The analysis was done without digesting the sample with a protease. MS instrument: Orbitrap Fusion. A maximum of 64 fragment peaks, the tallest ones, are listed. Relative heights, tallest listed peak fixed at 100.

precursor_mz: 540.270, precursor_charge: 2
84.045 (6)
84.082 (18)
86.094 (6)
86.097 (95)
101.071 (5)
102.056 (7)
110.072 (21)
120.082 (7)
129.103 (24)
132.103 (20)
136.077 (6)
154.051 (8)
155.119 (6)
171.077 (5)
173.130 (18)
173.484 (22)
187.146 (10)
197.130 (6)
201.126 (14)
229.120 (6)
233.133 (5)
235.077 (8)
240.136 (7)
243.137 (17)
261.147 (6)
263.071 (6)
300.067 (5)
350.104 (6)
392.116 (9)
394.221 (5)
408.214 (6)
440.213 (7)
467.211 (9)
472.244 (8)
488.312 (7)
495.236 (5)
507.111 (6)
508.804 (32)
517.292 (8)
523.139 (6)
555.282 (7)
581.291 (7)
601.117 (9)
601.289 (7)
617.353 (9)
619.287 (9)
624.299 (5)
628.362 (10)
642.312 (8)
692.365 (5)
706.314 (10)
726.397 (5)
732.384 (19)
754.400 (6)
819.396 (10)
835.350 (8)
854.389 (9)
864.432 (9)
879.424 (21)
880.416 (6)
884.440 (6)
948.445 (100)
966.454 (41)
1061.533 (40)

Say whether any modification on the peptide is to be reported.
Yes, specifically oxidation on M3.

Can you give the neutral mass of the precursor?
By the relation M = (m/z − 1.00728) × 2, M is 1078.525 Da.

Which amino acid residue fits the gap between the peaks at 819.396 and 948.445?
The step is 129.049; glutamate (E) has residue mass 129.043 and matches it.

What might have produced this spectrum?
- LSM[Oxidation]DEKVEL - very high

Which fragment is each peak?
m/z 84.05: Imm-E-H2O
m/z 84.08: Imm-K-NH3
m/z 86.10: Imm-L/I
m/z 102.06: Imm-E
m/z 132.10: y1
m/z 173.13: a2
m/z 201.13: b2
m/z 229.12: int VE
m/z 235.08: int SM[Oxidation]
m/z 243.14: y2-H2O
m/z 261.15: y2
m/z 263.07: int M[Oxidation]D
m/z 350.10: int SM[Oxidation]D
m/z 392.12: int M[Oxidation]DE
m/z 408.21: y7-CH4SO(2+)
m/z 440.21: y7(2+)
m/z 472.24: int DEKV
m/z 488.31: y4
m/z 617.35: y5
m/z 732.38: y6
m/z 819.40: b7
m/z 879.42: y7
m/z 884.44: b8-CH4SO
m/z 948.45: b8
m/z 966.45: y8

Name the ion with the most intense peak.
What appears at m/z 948.445 is b8, namely the first 8 residues (LSMDEKVE), charge 1+.